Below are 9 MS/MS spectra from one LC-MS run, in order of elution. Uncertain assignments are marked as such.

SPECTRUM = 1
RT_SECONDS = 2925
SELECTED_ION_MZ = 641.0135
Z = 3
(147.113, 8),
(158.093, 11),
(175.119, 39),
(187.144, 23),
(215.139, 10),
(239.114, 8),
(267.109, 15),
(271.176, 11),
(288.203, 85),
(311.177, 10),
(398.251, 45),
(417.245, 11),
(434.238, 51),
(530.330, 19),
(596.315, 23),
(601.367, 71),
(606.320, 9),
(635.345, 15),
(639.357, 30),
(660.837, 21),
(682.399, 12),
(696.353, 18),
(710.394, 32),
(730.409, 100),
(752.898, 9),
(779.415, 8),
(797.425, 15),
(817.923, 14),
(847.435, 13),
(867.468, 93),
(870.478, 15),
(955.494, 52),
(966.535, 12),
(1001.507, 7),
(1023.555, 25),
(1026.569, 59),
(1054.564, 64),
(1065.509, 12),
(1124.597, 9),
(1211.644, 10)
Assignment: no reliable match

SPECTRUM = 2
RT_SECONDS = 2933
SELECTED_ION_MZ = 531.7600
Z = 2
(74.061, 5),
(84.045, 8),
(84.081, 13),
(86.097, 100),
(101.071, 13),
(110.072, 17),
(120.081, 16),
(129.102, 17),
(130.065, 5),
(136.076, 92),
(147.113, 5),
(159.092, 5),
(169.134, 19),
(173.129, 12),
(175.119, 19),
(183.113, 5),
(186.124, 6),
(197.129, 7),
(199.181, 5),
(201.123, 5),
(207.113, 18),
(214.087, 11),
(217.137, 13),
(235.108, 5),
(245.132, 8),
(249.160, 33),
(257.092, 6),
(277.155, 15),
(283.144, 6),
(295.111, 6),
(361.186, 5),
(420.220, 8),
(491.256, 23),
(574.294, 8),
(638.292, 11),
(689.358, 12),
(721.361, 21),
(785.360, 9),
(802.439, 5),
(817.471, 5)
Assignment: unassigned

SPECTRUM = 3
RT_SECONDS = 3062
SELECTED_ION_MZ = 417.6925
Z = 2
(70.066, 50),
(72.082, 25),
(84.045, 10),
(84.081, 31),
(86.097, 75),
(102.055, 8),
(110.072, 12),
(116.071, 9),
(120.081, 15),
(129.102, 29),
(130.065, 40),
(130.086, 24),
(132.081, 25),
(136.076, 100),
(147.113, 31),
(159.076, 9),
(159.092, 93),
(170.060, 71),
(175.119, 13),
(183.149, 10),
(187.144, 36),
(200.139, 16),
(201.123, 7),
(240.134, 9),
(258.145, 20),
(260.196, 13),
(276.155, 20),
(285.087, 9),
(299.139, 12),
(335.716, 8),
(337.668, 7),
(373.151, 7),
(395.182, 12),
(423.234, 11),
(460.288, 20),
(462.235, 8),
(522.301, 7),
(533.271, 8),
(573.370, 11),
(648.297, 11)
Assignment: unassigned

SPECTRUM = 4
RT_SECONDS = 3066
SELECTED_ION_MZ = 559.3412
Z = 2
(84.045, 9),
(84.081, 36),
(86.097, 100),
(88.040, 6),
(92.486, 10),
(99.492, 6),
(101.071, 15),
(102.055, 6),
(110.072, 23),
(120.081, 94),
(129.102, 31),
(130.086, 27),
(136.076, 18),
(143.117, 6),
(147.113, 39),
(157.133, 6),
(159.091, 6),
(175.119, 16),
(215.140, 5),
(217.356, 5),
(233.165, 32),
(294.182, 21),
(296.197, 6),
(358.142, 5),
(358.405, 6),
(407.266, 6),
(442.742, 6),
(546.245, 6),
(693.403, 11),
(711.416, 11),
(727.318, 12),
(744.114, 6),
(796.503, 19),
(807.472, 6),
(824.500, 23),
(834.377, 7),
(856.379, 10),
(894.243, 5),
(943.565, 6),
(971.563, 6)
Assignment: no confident match

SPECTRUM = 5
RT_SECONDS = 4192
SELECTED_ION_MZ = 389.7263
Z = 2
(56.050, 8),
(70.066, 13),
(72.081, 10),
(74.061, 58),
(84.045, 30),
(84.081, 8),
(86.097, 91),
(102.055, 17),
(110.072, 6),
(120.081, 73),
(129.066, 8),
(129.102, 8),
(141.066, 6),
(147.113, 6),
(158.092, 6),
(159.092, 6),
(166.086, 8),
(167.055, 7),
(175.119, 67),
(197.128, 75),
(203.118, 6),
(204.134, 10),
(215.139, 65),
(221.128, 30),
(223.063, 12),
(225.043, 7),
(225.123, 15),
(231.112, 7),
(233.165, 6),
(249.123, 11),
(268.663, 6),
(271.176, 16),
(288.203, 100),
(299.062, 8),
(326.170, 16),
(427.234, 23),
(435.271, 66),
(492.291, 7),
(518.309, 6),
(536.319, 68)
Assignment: unidentified

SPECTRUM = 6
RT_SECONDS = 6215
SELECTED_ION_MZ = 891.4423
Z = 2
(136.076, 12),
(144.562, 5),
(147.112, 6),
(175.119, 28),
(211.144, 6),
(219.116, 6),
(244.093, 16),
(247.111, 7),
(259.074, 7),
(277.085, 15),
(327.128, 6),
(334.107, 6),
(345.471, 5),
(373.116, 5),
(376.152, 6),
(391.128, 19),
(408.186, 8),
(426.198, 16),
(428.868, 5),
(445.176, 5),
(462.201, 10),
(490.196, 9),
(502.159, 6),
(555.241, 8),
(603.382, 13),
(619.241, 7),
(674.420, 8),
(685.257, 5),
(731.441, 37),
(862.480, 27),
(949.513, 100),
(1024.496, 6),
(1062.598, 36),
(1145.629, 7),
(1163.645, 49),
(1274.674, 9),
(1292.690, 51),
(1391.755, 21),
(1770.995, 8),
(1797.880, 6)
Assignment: no confident match

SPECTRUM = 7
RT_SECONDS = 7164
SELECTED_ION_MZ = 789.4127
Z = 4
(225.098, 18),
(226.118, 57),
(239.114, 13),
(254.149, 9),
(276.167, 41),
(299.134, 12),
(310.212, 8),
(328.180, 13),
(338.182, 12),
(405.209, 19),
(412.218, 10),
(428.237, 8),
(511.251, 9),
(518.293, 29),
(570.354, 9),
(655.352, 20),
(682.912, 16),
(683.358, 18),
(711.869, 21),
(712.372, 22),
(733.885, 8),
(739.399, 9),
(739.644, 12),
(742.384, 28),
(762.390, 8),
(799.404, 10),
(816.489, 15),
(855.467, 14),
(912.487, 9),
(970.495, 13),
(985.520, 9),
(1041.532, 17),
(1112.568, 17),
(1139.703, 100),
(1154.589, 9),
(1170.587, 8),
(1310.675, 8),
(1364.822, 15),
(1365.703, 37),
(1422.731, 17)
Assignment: no confident match

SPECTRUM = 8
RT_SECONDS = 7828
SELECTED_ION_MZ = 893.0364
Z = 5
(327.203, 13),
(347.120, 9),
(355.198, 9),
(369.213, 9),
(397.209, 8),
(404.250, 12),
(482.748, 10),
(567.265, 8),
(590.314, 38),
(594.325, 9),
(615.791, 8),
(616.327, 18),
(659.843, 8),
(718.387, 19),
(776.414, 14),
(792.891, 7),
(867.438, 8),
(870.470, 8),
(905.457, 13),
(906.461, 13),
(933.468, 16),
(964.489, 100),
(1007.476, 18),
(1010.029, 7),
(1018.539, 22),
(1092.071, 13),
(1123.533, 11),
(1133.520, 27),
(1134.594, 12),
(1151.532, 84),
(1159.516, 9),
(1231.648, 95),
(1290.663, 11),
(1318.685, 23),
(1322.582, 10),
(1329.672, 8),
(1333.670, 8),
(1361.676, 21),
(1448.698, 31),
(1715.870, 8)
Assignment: none found

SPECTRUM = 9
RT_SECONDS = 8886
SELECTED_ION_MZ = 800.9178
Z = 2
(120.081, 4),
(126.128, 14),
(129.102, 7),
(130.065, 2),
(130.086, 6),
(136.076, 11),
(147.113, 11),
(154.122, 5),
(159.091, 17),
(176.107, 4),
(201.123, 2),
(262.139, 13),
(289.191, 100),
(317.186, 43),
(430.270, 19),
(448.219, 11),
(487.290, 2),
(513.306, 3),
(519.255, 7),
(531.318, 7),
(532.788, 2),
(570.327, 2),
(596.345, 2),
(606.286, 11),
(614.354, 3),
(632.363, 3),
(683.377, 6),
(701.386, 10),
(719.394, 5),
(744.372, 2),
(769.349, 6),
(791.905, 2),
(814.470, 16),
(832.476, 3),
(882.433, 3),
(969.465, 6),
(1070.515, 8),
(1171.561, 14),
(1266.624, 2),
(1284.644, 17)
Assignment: unassigned

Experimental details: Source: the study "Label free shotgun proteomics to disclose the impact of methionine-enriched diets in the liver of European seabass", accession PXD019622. Sample origin: Dicentrarchus labrax. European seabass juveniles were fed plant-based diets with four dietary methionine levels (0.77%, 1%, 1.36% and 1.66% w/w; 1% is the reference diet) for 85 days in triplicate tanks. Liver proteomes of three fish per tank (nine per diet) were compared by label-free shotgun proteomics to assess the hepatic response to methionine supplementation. Sample conditions: material: liver; time: 85 days of feeding. The protease used was trypsin. Acquired on Q Exactive.